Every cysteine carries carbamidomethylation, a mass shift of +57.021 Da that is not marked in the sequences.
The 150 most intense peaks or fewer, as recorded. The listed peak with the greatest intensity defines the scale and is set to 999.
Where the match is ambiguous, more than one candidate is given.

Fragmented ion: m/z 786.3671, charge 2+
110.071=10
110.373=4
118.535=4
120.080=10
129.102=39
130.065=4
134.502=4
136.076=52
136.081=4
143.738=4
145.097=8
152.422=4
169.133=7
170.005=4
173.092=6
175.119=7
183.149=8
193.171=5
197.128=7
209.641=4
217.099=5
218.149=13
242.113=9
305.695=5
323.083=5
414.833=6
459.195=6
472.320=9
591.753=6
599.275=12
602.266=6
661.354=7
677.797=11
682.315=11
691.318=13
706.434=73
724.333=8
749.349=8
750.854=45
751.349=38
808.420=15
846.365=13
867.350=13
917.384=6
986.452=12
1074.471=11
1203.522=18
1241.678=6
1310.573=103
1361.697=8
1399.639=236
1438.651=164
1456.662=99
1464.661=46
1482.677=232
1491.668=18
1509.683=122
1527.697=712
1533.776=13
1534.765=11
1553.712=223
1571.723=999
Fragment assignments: 120.080 (imm F), 145.097 (a2), 173.092 (b2), 218.149 (y2), 602.266 (y10^2), 661.354 (y6), 691.318 (y12-18^2), 750.854 (y13^2), 751.349 (y13^2 iso1), 808.420 (y7), 1074.471 (y9), 1203.522 (y10), 1399.639 (y12), 1464.661 (b13-18), 1482.677 (b13), 1571.723 (prec)
Suggested sequence: ATPVELDFSQVEKA plus a calcium ion in place of two protons (+37.947 Da), site not determined
Confidence: good
Other possibilities: none close
Precursor neutral mass: 1570.720 Da

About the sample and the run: The protease used was trypsin. What were the spectra measured on? Orbitrap Fusion Lumos. Fragment peaks have been charge-reduced to 1+ wherever their charge could be determined.